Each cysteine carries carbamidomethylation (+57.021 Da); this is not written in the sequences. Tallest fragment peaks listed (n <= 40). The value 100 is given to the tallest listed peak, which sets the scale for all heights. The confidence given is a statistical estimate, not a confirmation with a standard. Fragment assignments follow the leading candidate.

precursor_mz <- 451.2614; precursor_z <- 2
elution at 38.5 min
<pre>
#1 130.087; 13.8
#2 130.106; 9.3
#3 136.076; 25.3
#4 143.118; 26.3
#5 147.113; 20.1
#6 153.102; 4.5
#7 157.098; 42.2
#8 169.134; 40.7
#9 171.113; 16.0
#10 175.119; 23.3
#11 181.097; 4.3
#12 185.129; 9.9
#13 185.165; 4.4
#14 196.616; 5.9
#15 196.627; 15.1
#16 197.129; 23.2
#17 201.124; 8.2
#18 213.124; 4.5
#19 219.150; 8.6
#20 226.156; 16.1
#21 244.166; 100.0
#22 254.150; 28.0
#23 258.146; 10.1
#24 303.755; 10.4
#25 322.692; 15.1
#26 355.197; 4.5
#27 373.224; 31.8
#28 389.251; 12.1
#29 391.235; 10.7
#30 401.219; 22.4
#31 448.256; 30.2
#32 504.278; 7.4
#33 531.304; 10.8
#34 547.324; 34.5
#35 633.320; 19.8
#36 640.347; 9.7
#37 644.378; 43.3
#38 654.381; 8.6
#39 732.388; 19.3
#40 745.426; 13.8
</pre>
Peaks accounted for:
ion	m/z
y1-NH3	130.09
y1	147.11
b2	157.10
int. PV-CO	169.13
int. PV	197.13
int. VT	201.12
y2-H2O	226.16
y2	244.17
int. PVG	254.15
b3	258.15
y6^2	322.69
b4	355.20
y3-H2O	373.22
y3	391.24
int. PVGF	401.22
y4	448.26
y5	547.32
b7-H2O	640.35
y6	644.38
y7	745.43
Rank 1: GVTPVGFPK (secure, 99%)
Precursor error: +1.5 ppm
Share of listed intensity explained: 68%
Bond coverage: 7 of 8
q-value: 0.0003
Probably mixed in: GLVEDTLR/2 at m/z 451.75, with b2 171.11, y1 175.12, y3 389.25, y4 504.28, y5 633.32, y6 732.39

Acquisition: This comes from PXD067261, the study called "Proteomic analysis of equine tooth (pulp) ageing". Taxon: Equus caballus. The sample: material: dental pulp of cheek tooth; extract: guanidine hydrochloride extract. Digestion enzyme: trypsin. Instrument = Q Exactive HF.